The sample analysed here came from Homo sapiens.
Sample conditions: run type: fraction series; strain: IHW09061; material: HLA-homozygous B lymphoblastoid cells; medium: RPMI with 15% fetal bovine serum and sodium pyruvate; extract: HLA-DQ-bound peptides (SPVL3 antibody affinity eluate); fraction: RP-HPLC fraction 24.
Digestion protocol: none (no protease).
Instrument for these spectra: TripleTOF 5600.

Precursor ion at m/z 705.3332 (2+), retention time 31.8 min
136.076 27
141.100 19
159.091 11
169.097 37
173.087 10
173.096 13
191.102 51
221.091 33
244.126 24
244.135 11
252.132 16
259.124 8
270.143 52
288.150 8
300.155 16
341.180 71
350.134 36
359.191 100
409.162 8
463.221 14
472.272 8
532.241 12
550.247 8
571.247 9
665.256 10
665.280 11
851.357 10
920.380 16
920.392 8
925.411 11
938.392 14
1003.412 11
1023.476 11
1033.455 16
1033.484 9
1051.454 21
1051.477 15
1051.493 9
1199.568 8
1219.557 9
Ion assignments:
y2	191.102
y4	359.191
y5	472.272
b2	221.091
b3	350.134
b4	463.221
b5	550.247
b6	665.280
b7	851.357
b8	938.392
b9	1051.477
b11	1219.557
y3-18	244.126
y4-18	341.180
b5-18	532.241
b8-18	920.380
b9-18	1033.455
a9	1023.476
internal PA	169.097
internal PAT-18	252.132
internal PAT	270.143
internal GEL	300.155
Imm-Y	136.076
Imm-W	159.091
Match: YGELSDWSLPATA
Conf.: 0.99
Runners-up: nothing close
Elemental formula: C64H92N14O22; Mass error: +0.6 ppm; From protein: Interleukin-27 subunit beta (EBI3, Q14213); Residues: 211-223